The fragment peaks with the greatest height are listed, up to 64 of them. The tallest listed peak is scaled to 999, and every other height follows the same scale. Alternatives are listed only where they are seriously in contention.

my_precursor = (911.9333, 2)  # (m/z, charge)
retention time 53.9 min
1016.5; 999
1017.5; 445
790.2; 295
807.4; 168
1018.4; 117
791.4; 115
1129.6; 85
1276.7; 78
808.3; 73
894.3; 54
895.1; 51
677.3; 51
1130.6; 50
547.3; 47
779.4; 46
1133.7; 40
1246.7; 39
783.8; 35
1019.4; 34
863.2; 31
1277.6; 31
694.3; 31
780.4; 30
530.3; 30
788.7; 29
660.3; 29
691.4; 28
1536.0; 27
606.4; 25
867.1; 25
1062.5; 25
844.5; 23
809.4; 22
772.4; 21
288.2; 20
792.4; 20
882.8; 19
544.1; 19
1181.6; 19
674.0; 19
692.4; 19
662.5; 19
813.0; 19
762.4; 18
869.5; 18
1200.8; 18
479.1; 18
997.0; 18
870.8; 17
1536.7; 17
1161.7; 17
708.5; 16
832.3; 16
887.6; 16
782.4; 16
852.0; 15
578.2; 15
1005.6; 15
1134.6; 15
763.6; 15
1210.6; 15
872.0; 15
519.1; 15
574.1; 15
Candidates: {"FVGNEFIPEQDSGDLR": "99%"}
Mods: none | Chemical formula: C80H119N21O28 | Precursor error: -0.7 ppm | Explained intensity: 64% | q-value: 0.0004
Fragment ions: 288.2 is y2+; 677.3 is b6-NH3+; 694.3 is b6+; 772.4 is y7-H2O+; 779.4 is a7+; 790.2 is y7+; 791.4 is y7+ isotope; 807.4 is b7+; 808.3 is b7+ isotope; 1016.5 is y9+; 1017.5 is y9+ isotope; 1129.6 is y10+; 1130.6 is y10+ isotope

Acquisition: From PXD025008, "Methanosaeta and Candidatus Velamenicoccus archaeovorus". Experimental condition: run type: fraction series; organism: Methanosaeta and Candidatus Velamenicoccus archaeovorus (enrichment culture); material: cells; medium: methanogenic medium with limonene as carbon source; fraction: gel slice 01. The enzyme used for digestion was trypsin. Fragmentation by CID; spectra measured on LTQ Orbitrap Velos. The fragment scans are low resolution (about ±0.5 m/z).